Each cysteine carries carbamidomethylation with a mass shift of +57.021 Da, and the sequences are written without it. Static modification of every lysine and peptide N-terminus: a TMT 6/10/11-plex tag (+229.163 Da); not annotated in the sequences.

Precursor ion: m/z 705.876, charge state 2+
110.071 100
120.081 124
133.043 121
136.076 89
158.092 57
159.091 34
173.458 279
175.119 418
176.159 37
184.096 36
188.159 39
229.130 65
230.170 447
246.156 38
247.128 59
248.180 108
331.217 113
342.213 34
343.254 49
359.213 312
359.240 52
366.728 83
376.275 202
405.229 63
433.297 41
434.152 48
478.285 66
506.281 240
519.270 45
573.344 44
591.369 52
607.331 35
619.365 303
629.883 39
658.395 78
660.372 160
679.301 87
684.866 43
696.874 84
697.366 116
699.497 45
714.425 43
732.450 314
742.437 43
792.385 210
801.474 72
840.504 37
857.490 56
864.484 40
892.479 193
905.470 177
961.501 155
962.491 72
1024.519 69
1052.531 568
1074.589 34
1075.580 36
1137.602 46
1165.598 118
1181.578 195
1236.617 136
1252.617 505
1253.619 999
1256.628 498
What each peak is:
y1 +R	175.119
y2 +A	246.156
y3 +L	359.240
y4 +C	519.270
y5 +C	679.301
y6 +L	792.385
y7 +I	905.470
b1 +E	359.213
b2 +F	506.281
b3 +I	619.365
b4 +L	732.450
b5 +C	892.479
b7 +CL	1165.598
y1-NH3	158.092
y2-NH3	229.130
y3-NH3	342.213
a1	331.217
a2	478.285
a3	591.369
a5	864.484
a7	1137.602
precursor-H2O 2+	696.874
precursor-NH3 2+	697.366
internal LCC	434.152
immonium F	120.081
immonium C(cam)	133.043
intact tag	230.170
Match: EFILCCLAR (prob. 99%)
Mods: only the fixed ones; Molecular formula: C59[13C]4H104N15[15N]O16S2; Monoisotopic mass: 1409.7362 Da; Cleavages seen: 8 of 8; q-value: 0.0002; Protein match: Nuclear receptor-binding protein 2 (NRBP2, Q9NSY0); Position in protein: 281-289; Organism: Homo sapiens; Observed mass: 1409.737 Da; Order not shown by the fragments: none

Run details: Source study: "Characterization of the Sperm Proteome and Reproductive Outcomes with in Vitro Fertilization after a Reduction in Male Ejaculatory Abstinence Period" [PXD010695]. The sample was obtained from Homo sapiens. Conditions of this sample: material: sperm from semen; clinical group: normal. Enzymatic digestion was performed using trypsin. How were the spectra acquired? On Orbitrap Fusion, using HCD.